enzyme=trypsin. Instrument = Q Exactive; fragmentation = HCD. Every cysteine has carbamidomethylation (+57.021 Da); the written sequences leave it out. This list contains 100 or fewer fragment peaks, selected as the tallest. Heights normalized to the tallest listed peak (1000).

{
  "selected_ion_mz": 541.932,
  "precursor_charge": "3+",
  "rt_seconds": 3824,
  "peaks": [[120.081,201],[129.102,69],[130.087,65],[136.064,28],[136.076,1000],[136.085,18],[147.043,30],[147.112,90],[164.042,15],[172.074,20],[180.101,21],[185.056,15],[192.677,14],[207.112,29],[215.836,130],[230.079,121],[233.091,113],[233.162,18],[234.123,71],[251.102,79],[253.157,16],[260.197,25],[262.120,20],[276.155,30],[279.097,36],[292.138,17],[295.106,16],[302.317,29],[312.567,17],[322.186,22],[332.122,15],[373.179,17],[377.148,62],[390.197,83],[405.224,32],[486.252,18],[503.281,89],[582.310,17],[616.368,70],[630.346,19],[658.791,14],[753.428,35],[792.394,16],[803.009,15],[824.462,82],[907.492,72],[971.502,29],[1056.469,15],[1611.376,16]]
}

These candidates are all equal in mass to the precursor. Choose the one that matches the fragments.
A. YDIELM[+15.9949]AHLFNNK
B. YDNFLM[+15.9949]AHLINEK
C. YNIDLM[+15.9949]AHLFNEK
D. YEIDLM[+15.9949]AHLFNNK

Answer: B (YDNFLM[+15.9949]AHLINEK).

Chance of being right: 0.99
Ion assignments:
imm F 120.081
y1-H2O 129.102
y1-NH3 130.087
imm Y 136.076
y1 147.112
internal DN 230.079
internal NF-CO 234.123
a2 251.102
internal NF 262.120
y2 276.155
b2 279.097
internal AHL 322.186
y3-NH3 373.179
internal DNF 377.148
y3 390.197
y8++ 486.252
y4 503.281
y5 616.368
y6 753.428
y7 824.462
y8 971.502